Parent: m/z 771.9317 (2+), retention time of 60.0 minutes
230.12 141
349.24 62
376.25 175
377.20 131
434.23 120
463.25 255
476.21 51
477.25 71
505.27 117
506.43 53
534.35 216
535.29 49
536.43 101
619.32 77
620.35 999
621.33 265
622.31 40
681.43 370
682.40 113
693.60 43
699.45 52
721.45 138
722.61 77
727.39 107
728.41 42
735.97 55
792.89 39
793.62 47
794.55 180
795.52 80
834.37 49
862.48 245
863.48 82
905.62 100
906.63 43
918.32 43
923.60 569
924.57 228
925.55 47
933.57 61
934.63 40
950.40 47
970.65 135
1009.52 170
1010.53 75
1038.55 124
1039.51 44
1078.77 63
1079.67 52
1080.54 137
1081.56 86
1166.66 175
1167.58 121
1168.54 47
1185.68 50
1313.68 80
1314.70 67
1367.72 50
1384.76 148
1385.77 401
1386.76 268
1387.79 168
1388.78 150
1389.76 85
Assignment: [TMT6plex]-FGADEIFASK[TMT6plex]
Chance of being right: 0.99
Could also be: none in contention
Modifications: a TMT 6/10/11-plex tag on the N-terminus and a TMT 6/10/11-plex tag on K10 | Elemental formula: C66[13C]8H113N13[15N]2O20 | Error: -0.4 ppm | Intensity explained: 63% | Order not shown by the fragments: none
Peak identities:
230.12 141 unassigned
349.24 62 a1
376.25 175 y1
377.20 131 b1
434.23 120 b2
463.25 255 y2
476.21 51 unassigned
477.25 71 a3
505.27 117 b3
506.43 53 b3+i
534.35 216 y3
535.29 49 y3+i
536.43 101 unassigned
619.32 77 unassigned
620.35 999 b4
621.33 265 b4+i
622.31 40 unassigned
681.43 370 y4
682.40 113 y4+i
693.60 43 unassigned
699.45 52 unassigned
721.45 138 unassigned
722.61 77 unassigned
727.39 107 unassigned
728.41 42 unassigned
735.97 55 unassigned
792.89 39 unassigned
793.62 47 unassigned
794.55 180 y5
795.52 80 y5+i
834.37 49 a6
862.48 245 b6
863.48 82 b6+i
905.62 100 y6-18
906.63 43 y6-18+i
918.32 43 unassigned
923.60 569 y6
924.57 228 y6+i
925.55 47 unassigned
933.57 61 unassigned
934.63 40 unassigned
950.40 47 unassigned
970.65 135 unassigned
1009.52 170 b7
1010.53 75 b7+i
1038.55 124 y7
1039.51 44 y7+i
1078.77 63 unassigned
1079.67 52 unassigned
1080.54 137 b8
1081.56 86 b8+i
1166.66 175 y9
1167.58 121 unassigned
1168.54 47 unassigned
1185.68 50 unassigned
1313.68 80 unassigned
1314.70 67 unassigned
1367.72 50 unassigned
1384.76 148 unassigned
1385.77 401 unassigned
1386.76 268 unassigned
1387.79 168 unassigned
1388.78 150 unassigned
1389.76 85 unassigned

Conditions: Sample source (organism): Pelagomonas calceolata. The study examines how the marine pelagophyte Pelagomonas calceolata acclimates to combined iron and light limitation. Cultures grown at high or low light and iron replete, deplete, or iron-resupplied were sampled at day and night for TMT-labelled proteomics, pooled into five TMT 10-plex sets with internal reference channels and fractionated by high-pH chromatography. Recorded for this sample: strain: CCMP1756; material: cells; medium: Aquil synthetic seawater; mixed conditions: iron replete, deplete and resupply at high and low light, day and night, plus pooled reference; fraction: 3. Digestion: trypsin. Mass spectrometer: LTQ Orbitrap Velos. Fragmentation method: CID. Low-resolution MS/MS; allow 0.5 m/z on fragment masses.